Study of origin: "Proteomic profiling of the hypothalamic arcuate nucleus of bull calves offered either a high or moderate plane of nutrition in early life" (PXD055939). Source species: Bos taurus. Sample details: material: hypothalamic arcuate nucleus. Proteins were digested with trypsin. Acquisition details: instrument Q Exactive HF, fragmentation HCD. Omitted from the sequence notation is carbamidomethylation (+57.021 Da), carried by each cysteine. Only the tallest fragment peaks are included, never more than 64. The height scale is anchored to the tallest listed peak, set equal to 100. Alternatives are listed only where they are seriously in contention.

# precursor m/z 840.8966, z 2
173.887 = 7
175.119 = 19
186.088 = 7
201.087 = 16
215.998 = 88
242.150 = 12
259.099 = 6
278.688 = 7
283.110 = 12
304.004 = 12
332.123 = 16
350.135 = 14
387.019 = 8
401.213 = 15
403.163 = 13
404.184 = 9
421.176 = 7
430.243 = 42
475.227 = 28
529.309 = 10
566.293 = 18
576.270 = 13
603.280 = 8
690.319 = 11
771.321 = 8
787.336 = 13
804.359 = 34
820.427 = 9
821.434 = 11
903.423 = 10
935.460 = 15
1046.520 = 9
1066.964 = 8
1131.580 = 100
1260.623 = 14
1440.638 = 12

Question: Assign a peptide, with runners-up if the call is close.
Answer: EGYAEPVDYQVPTGR
Probability: 99%

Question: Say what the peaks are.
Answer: 175.119 -> y1, 201.087 -> internal-AE, 332.123 -> b3-H2O, 350.135 -> b3, 403.163 -> b4-H2O, 421.176 -> b4, 430.243 -> y4, 529.309 -> y5, 566.293 -> y10(2+), 603.280 -> internal-PVDYQ, 820.427 -> y7, 935.460 -> y8, 1131.580 -> y10, 1260.623 -> y11

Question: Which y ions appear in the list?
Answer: y1, y4, y5, y7, y8, y10 and y11.

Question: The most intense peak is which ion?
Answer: That's y10 at m/z 1131.580, in other words the last 10 residues (PVDYQVPTGR), charge 1+.

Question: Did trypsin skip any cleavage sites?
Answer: Zero.